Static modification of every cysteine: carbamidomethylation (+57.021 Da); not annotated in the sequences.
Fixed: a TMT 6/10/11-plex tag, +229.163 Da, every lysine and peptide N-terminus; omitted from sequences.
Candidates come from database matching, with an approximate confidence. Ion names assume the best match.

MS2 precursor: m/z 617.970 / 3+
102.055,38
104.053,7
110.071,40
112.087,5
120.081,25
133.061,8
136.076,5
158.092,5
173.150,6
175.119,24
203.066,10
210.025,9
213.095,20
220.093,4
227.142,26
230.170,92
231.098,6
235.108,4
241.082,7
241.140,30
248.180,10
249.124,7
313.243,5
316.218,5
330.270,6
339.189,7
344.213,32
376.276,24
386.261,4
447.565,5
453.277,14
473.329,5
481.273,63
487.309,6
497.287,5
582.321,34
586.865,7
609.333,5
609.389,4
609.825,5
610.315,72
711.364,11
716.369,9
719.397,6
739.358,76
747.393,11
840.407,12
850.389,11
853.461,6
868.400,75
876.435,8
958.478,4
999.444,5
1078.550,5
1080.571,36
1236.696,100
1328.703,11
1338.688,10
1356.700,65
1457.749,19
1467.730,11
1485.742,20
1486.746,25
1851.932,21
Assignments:
y1	133.061
y2	220.093
y5	853.461
b1	344.213
b2	481.273
b2 2+	241.140
b3	610.315
b4	739.358
b5	868.400
b6	999.444
b7	1356.700
b8	1485.742
y2-NH3	203.066
b5-H2O	850.389
b7-H2O	1338.688
b8-H2O	1467.730
a1	316.218
a2	453.277
a3	582.321
a4	711.364
a5	840.407
a7	1328.703
a8	1457.749
FS internal	235.108
KE internal	487.309
EEMK internal	747.393
Imm-E	102.055
Imm-M	104.053
Imm-H	110.071
Imm-F	120.081
tag ion	230.170
b8 M+1	1486.746
Potential peptides: {"NHEEEMKEFSN": "99%"}
PTMs: only the fixed ones | Chemical formula: C73[13C]8H124N18[15N]2O27S | Calculated mass: 1850.8875 Da | Matched intensity: 68% | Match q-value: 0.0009 | Source protein: Keratin, type I cytoskeletal 13 (KRT13, P13646) | Order not fixed by the main ion series: none

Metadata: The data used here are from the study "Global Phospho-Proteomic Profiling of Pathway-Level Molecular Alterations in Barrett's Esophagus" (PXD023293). The sample was taken from Homo sapiens. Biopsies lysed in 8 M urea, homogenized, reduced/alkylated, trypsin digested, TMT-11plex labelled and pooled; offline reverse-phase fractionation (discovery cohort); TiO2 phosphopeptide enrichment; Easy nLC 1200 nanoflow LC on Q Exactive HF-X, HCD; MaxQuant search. Conditions of this sample: material: esophageal biopsy; multiplexed: Barrett's esophagus, paired adjacent normal and non-Barrett's control biopsies. enzyme=trypsin. The spectra were recorded on Q Exactive HF-X. Peaks come from MaxQuant's processed lists, in which most multiply charged fragments are given as 1+.